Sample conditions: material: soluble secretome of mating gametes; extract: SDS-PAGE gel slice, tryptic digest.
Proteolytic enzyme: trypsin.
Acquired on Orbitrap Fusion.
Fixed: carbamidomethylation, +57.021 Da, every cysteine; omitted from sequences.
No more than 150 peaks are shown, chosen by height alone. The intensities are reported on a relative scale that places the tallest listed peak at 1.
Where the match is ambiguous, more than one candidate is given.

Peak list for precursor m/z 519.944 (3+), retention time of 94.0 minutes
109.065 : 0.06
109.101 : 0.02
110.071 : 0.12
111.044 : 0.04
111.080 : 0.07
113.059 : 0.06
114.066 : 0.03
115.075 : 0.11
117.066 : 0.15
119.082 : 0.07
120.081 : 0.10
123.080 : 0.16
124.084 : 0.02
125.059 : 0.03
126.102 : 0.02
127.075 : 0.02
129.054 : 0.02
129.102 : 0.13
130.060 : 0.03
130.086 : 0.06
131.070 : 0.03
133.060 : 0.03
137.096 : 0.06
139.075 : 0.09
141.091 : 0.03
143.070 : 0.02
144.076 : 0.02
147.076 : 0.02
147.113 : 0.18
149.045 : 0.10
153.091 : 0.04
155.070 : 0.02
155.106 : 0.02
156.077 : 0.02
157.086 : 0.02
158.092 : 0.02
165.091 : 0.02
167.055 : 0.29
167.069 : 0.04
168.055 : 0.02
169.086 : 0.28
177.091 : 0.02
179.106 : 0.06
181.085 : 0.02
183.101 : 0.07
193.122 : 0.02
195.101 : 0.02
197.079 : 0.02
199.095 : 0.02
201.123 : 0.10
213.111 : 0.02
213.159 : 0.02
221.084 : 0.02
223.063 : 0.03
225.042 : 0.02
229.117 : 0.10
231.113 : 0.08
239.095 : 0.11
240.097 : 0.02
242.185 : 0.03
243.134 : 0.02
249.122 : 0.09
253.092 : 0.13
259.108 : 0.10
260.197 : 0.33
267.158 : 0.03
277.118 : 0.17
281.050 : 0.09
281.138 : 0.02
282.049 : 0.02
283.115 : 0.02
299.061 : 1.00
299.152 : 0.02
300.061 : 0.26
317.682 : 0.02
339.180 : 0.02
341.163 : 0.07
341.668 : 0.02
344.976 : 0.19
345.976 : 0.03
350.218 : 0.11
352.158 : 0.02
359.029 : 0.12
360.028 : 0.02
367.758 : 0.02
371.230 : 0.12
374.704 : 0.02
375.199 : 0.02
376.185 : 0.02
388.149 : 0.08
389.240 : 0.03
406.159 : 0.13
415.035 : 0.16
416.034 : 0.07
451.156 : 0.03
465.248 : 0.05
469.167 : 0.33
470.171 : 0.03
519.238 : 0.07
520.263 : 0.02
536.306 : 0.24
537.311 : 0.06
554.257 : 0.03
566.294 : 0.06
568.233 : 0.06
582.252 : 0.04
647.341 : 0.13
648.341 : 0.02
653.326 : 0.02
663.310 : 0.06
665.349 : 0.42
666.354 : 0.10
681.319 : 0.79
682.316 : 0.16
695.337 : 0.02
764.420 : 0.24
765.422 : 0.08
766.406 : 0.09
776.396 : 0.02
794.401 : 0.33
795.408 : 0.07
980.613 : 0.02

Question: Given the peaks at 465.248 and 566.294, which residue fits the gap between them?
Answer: Peak-to-peak difference 101.046; matches threonine (T), residue mass 101.048.

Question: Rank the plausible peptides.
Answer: LVHDTDIVEFELK
Estimated confidence: near certain

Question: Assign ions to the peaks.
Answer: 681.319 [b6] | 665.349 [y5] | 469.167 [int(HDTD)] | 260.197 [y2] | 794.401 [b7] | 764.420 [y6] | 536.306 [y4] | 147.113 [y1] | 682.316 [b6 isotope] | 129.102 [y1-H2O] | 647.341 [y5-H2O] | 406.159 [int(EFE)] | 110.071 [imm. H] | 371.230 [y3-H2O] | 350.218 [b3] | 120.081 [imm. F] | 666.354 [y5 isotope] | 766.406 [a7] | 388.149 [int(EFE-H2O)] | 765.422 [y6 isotope] | 795.408 [b7 isotope] | 341.163 [b6^2+] | 663.310 [b6-H2O] | 566.294 [b5] | 130.086 [y1-NH3] | 537.311 [y4 isotope] | 465.248 [b4] | 242.185 [y2-H2O] | 389.240 [y3] | 470.171 [int(HDTD) isotope] | 376.185 [int(VEF)] | 648.341 [y5-H2O isotope] | 776.396 [b7-H2O] | 213.159 [b2] | 341.668 [b6^2+ isotope] | 352.158 [int(VHD)] | 653.326 [a6]

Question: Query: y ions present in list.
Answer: y1, y2, y3, y4, y5 and y6.

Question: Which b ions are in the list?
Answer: b2, b3, b4, b5, b6 and b7.

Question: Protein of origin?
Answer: Biotin carboxyl carrier protein of acetyl-CoA carboxylase (CHLRE_17g715250v5, A8JDA7), residues 68 to 80.